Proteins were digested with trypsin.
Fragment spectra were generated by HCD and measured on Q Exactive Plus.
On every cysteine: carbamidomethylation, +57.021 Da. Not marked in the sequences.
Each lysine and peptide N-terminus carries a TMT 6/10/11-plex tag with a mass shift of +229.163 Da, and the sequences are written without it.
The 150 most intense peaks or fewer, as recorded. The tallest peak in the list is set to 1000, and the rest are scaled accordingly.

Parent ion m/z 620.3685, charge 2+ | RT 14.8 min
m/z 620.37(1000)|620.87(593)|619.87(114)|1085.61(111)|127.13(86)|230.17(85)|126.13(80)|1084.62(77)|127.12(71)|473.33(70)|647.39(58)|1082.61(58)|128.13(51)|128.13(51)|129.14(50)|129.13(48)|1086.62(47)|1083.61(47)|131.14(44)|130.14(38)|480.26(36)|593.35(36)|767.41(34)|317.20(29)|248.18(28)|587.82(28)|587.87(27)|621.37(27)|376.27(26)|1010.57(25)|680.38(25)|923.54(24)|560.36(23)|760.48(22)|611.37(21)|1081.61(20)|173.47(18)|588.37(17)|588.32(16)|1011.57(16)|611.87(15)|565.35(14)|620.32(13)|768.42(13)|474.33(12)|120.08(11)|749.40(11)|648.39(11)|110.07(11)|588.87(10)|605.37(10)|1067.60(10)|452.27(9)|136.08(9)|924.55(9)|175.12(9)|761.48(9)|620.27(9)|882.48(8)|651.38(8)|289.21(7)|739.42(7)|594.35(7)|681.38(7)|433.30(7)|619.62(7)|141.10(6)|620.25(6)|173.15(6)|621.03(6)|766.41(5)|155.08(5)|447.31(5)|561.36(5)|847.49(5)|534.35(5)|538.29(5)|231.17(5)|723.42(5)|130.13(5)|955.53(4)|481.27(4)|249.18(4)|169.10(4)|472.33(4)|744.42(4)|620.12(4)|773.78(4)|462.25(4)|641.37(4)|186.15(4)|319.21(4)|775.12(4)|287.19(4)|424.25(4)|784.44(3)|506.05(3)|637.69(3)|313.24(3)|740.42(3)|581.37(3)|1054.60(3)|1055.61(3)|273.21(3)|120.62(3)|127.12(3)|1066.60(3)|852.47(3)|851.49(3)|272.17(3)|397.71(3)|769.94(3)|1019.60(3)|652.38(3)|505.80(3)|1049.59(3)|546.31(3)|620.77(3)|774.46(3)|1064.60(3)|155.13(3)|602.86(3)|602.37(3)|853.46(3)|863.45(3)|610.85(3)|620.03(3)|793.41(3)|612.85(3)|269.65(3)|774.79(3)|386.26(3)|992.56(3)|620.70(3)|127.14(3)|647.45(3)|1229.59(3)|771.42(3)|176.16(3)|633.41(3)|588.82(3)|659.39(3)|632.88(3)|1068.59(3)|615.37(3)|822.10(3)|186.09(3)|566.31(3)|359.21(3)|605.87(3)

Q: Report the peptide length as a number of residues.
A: It contains 7 residues.

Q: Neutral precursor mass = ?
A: 1238.722 Da, calculated as (m/z − 1.00728) × 2.

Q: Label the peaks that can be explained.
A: 376.27: y1, 473.33: y2, 560.36: y3, 647.39: y4, 760.48: y5, 923.54: y6, 317.20: b1, 480.26: b2, 593.35: b3, 680.38: b4, 767.41: b5, 462.25: b2-H2O, 749.40: b5-H2O, 289.21: a1, 452.27: a2, 565.35: a3, 652.38: a4, 739.42: a5, 611.37: parent-H2O^2, 620.37: parent^2, 136.08: Y immonium, 230.17: tag ion, 126.13: reporter, 127.12: reporter, 127.12: reporter, 127.13: reporter, 127.14: reporter, 128.13: reporter, 128.13: reporter, 129.13: reporter, 129.14: reporter, 130.13: reporter, 130.14: reporter, 131.14: reporter, 231.17: tag ion M+1, 474.33: y2 M+1, 481.27: b2 M+1, 561.36: y3 M+1, 594.35: b3 M+1, 611.87: parent-H2O^2 M+1, 620.87: parent^2 M+1, 621.37: parent^2 M+2, 648.39: y4 M+1, 681.38: b4 M+1, 740.42: a5 M+1, 761.48: y5 M+1, 768.42: b5 M+1, 924.55: y6 M+1

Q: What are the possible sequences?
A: {"SYISSPK": "very high"}

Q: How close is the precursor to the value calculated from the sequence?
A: That is an error of -4.2 ppm, since the calculated m/z is 620.3711.

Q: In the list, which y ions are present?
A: y1, y2, y3, y4, y5 and y6.

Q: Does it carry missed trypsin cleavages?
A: Zero missed sites.

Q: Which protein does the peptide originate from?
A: Oxidoreductase-like protein (CTHT_0032850, G0S5G2, Chaetomium thermophilum), residues 203 to 209.